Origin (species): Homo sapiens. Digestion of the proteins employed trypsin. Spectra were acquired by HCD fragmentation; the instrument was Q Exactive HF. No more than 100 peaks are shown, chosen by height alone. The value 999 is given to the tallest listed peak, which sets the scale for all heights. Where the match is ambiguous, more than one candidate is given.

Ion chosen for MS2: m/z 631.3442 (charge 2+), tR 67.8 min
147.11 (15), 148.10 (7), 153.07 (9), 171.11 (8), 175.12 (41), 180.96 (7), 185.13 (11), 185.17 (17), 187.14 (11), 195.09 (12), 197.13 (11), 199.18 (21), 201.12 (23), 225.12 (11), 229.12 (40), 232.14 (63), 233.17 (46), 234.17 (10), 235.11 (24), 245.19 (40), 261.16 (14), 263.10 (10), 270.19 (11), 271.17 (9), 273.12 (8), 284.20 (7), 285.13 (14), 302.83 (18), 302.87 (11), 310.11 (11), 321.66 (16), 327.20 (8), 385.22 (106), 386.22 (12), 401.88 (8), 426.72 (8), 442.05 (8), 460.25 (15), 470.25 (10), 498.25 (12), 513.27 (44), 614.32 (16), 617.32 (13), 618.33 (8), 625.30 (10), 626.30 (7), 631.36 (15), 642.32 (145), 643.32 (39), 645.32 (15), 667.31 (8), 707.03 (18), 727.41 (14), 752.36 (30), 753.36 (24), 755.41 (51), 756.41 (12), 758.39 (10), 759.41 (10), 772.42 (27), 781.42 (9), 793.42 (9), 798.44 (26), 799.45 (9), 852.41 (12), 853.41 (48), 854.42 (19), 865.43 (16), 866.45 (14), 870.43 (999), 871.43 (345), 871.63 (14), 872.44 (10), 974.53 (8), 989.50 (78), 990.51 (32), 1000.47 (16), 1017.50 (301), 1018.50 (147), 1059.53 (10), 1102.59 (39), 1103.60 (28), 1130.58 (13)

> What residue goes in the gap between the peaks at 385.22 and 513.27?
The gap equals 128.05 and corresponds to glutamine (Q), which has a residue mass of 128.06.

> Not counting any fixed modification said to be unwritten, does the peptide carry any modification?
Nope.

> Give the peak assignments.
245.19 y2 +IL, 270.19 b2 +RL, 385.22 b3 +D, 513.27 b4 +Q, 642.32 b5 +E, 321.66 b5++, 755.41 b6 +L, 870.43 b7 +D, 1017.50 b8 +F, 1130.58 b9 +I, 625.30 b5-NH3, 853.41 b7-NH3, 426.72 b7-H2O++, 1000.47 b8-NH3, 727.41 a6, 989.50 a8, 1102.59 a9, 201.12 int. LD-CO, 229.12 int. LD, 233.17 int. FI-CO, 235.11 int. DF-CO, 261.16 int. FI, 263.10 int. DF, 234.17 int. FI-CO iso1, 386.22 b3 iso1, 626.30 b5-NH3 iso1, 643.32 b5 iso1, 756.41 b6 iso1, 871.43 b7 iso1, 872.44 b7 iso2, 1018.50 b8 iso1, 1103.60 a9 iso1

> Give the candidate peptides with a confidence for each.
1. RLDQELDFIL	99%

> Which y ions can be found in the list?
y2.